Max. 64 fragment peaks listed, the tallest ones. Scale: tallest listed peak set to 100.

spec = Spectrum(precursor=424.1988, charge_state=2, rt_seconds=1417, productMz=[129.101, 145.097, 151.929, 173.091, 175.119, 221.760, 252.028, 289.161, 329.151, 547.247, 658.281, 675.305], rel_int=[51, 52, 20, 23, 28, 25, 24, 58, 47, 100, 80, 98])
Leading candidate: ATQEENR [99%]
Modifications: none | Precursor neutral mass: 846.383 Da
Ions assigned: 547.247 y4, 675.305 y5, 658.281 y5-NH3, 289.161 y2, 145.097 a2, 329.151 y5-H2O++, 175.119 y1, 173.091 b2

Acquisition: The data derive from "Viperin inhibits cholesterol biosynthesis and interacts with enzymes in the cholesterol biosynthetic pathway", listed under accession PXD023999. Derived from Homo sapiens. Recorded for this sample: strain: HEK293T; material: cells; genotype: 3x-FLAG empty vector; treatment: anti-FLAG pull-down; extract: anti-FLAG immunoprecipitation. Protease for the digest: trypsin. Spectra from Orbitrap Fusion, fragmentation method HCD.